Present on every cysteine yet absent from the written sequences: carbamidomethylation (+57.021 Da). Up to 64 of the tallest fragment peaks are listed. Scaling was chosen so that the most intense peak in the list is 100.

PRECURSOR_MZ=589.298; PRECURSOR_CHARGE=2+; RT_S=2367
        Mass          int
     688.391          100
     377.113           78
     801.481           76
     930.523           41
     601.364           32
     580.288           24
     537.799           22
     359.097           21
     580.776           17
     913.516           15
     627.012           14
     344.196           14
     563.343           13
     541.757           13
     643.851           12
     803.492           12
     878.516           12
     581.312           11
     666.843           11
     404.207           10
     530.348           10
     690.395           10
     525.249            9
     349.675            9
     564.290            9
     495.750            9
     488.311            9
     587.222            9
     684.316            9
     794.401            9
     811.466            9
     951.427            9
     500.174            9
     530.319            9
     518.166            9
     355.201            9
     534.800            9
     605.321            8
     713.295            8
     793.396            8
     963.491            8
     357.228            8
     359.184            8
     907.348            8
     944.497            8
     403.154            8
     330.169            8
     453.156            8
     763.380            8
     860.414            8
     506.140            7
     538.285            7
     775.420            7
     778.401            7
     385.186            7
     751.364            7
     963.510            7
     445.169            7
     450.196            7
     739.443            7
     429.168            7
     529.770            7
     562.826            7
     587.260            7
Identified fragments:
y5 601.364
y6 +S 688.391
y7 +I 801.481
y8 +E 930.523
b3 +CSE 377.113
b3-H2O 359.097
p-H2O++ 580.288
p-NH3++ 580.776
Peptide candidates: {"CSEISAELIR": "good"}
Mods: only the fixed ones; Theoretical neutral mass: 1176.5809 Da; Explained intensity: 43%; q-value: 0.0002; Organism: Homo sapiens; Order not fixed by the main ion series: C1-S2, A6-R10

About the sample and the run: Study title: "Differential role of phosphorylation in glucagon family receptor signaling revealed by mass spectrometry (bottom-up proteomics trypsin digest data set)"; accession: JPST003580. The sample derives from Homo sapiens. Sample details: strain: FreeStyle 293-F; material: cells; treatment: glucagon (1-29); dose: 1 µM; time: 10 min. The digest was prepared with trypsin.